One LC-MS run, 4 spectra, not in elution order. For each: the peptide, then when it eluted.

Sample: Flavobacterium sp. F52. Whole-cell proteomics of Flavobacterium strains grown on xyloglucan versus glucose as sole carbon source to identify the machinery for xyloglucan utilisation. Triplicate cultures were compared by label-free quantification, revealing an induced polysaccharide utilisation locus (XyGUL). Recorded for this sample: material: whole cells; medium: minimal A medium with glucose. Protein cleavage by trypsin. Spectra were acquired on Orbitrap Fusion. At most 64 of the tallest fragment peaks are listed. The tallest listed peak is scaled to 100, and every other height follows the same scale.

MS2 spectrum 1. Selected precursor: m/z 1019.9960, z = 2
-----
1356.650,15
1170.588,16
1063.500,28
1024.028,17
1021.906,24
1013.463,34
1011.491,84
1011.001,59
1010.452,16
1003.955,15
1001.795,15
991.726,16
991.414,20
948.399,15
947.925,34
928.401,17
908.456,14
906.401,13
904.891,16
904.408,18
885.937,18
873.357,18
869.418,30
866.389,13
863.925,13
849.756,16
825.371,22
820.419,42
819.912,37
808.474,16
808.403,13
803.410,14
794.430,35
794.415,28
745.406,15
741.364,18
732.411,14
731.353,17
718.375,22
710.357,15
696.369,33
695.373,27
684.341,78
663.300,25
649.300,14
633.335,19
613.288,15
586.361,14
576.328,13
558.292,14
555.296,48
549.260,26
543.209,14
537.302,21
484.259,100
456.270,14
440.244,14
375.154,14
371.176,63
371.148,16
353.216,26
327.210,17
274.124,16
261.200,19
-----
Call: PAMAIAEGQFNDVGTYNIK (99%)
Annotation: int AMA = 274.124; b4 = 371.176; b5 = 484.259; y4 = 537.302; b6 = 555.296; b7 = 684.341; y6 = 695.373; b8 = 741.364; y7 = 794.430; b9 = 869.418; p-18^2 = 1011.001; p-17^2 = 1011.491; y10 = 1170.588
Elution time: 37.3 minutes

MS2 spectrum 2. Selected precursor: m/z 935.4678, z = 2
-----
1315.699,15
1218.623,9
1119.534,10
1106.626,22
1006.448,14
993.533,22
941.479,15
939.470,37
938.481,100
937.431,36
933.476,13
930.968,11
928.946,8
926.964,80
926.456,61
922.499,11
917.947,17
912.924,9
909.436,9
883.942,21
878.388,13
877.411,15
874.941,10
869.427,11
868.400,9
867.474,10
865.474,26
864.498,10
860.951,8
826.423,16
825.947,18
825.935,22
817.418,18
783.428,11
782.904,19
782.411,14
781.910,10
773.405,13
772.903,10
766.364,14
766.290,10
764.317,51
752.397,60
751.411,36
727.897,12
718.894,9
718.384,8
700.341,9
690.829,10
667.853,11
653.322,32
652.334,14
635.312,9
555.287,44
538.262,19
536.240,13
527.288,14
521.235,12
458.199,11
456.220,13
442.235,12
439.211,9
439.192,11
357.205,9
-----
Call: SN[Deamidated]HVTIVLGAINNTQSNS (90%)
Annotation: b4 = 439.192; int NNTQ = 458.199; y5 = 536.240; b6-18 = 635.312; b6 = 653.322; b13^2 = 667.853; b14^2 = 718.384; b7 = 752.397; y7 = 764.317; b15-18^2 = 773.405; b15^2 = 782.411; b16-17^2 = 817.418; b16^2 = 825.935; b8 = 865.474; y8 = 877.411; b9 = 922.499; p-18^2 = 926.456; p-17^2 = 926.964; b10 = 993.533; b11 = 1106.626
Elution time: 34.2 minutes

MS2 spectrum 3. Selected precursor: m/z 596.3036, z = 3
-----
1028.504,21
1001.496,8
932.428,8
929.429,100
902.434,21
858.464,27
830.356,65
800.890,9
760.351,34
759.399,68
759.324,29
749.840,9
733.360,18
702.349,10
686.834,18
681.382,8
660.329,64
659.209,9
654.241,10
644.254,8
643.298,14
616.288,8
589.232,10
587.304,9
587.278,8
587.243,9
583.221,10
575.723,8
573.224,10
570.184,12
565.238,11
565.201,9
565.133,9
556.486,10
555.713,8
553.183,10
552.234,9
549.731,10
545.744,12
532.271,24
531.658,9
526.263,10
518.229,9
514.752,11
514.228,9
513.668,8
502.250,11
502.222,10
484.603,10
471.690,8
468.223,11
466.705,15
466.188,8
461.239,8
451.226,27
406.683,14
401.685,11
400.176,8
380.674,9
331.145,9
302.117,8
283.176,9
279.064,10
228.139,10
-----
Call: SVERN[Deamidated]GDAVVVQAENAK (95%)
Annotation: b8-18^2 = 406.683; y4 = 461.239; b10^2 = 514.752; y5 = 532.271; b5 = 587.278; y6-17 = 643.298; y6 = 660.329; b7 = 759.324; y7 = 759.399; y15^2 = 800.890; b8 = 830.356; y8 = 858.464; b9 = 929.429; b10 = 1028.504
Elution time: 21.3 minutes

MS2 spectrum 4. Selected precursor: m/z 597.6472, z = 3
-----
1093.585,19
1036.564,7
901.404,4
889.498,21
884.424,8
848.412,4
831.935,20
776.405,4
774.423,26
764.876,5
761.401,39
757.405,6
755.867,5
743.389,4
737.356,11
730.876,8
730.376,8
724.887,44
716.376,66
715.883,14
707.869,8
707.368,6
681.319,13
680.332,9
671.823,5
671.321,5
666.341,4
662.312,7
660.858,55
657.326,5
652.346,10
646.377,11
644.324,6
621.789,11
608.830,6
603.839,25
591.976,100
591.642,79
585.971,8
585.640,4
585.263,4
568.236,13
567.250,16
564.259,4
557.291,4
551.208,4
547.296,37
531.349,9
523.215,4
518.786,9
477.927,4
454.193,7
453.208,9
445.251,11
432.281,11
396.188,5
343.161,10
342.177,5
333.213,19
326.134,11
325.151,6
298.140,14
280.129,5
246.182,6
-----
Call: QDVQNLGFKDDVVSVK (99%)
Annotation: y2 = 246.182; b3-18 = 325.151; b3-17 = 326.134; y3 = 333.213; int VQN = 342.177; b3 = 343.161; y4 = 432.281; y8^2 = 445.251; b4-18 = 453.208; b4-17 = 454.193; y9^2 = 518.786; y5 = 531.349; y10^2 = 547.296; b5-18 = 567.250; b5-17 = 568.236; b5 = 585.263; p-18^3 = 591.642; p-17^3 = 591.976; y11^2 = 603.839; b11-18^2 = 621.789; y6 = 646.377; y12-17^2 = 652.346; y12^2 = 660.858; b12-18^2 = 671.321; b12-18^2+i = 671.823; b12^2 = 680.332; b6-17 = 681.319; y13-18^2 = 715.883; y13-17^2 = 716.376; y13^2 = 724.887; b7-18 = 737.356; y7-18 = 743.389; y7 = 761.401; y14^2 = 774.423; y15^2 = 831.935; b8-18 = 884.424; y8 = 889.498; y9 = 1036.564; y10 = 1093.585
Elution time: 28.9 minutes